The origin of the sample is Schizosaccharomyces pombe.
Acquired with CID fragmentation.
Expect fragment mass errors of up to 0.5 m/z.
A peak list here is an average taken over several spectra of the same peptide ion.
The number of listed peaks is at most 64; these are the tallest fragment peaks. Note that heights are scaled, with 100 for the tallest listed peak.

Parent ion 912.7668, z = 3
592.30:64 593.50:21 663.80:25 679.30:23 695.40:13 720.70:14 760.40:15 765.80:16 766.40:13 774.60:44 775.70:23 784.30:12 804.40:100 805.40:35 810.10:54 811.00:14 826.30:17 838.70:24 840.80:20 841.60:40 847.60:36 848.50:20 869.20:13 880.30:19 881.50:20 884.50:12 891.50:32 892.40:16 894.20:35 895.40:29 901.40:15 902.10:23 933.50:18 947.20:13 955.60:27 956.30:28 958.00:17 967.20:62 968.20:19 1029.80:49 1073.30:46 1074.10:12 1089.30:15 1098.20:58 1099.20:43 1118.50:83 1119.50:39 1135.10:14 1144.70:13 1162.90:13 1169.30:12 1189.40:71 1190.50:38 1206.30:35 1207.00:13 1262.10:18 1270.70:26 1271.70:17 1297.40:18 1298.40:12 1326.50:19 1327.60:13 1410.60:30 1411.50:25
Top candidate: PVESEHFETLQLHAGQEPDAATSSR [very strong, 99%]
Formula: C116H178N34O43; Calculated monoisotopic mass: 2735.2787 Da; Bonds covered: 17 of 24; Protein: Homocysteine synthase (met17, O13326)
Peak annotations: {"592.30": "y_6", "663.80": "y_13(2+)", "679.30": "b_6", "720.70": "y_14(2+)", "774.60": "b_13(2+)", "784.30": "y_15(2+)", "804.40": "y_8", "805.40": "y_8 13C", "810.10": "b_14(2+)", "826.30": "b_7", "838.70": "b_15(2+)", "840.80": "y_16(2+)", "847.60": "y_23(3+)", "891.50": "y_17(2+)", "933.50": "y_9", "956.30": "y_18(2+)", "967.20": "b_17(2+)", "1029.80": "y_19(2+)", "1073.30": "b_19(2+)", "1098.20": "y_20(2+)", "1118.50": "y_11", "1119.50": "y_11 13C", "1162.90": "y_21(2+)", "1189.40": "y_12", "1190.50": "y_12 13C", "1206.30": "y_22(2+)", "1270.70": "y_23(2+)", "1326.50": "y_13", "1327.60": "y_13 13C", "1410.60": "b_12", "1411.50": "b_12 13C"}